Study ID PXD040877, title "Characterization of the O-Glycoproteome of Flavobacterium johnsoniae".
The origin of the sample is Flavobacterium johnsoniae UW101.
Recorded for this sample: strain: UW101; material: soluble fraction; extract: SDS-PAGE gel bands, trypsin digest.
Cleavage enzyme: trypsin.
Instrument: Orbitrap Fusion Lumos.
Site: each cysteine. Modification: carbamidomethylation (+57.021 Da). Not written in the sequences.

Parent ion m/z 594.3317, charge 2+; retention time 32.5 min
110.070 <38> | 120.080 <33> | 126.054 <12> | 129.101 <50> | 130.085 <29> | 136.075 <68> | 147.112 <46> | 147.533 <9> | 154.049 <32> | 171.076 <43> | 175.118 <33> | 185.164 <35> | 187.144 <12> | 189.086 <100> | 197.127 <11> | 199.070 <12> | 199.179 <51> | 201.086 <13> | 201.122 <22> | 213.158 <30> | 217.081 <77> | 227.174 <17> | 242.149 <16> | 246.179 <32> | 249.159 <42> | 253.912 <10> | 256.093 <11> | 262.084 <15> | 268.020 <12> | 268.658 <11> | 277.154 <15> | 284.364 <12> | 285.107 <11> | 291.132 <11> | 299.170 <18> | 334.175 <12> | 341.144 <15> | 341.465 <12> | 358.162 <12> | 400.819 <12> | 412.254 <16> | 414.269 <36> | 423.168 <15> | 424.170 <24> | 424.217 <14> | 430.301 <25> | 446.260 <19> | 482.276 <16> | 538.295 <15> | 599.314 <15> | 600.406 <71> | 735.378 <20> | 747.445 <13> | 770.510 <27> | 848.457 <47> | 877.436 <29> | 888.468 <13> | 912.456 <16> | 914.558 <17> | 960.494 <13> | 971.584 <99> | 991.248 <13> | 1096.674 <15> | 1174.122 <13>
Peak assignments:
147.112 → y1 +K
246.179 → y2 +V
430.301 → y4 +AI
600.406 → y6 +GL
770.510 → y8 +GL
914.558 → y10 +GS
971.584 → y11 +G
217.081 → b2 +SE
129.101 → y1-H2O
130.085 → y1-NH3
199.070 → b2-H2O
256.093 → b3-H2O
189.086 → a2
242.149 → internal GLA
Possible sequences:
- SEGGSGLGLAIVK: 0.99
PTMs: none
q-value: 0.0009
Protein match: histidine kinase (Fjoh_0543, A5FMJ0)
Residues: 309-321
Organism: Flavobacterium johnsoniae
Measured neutral mass: 1186.649 Da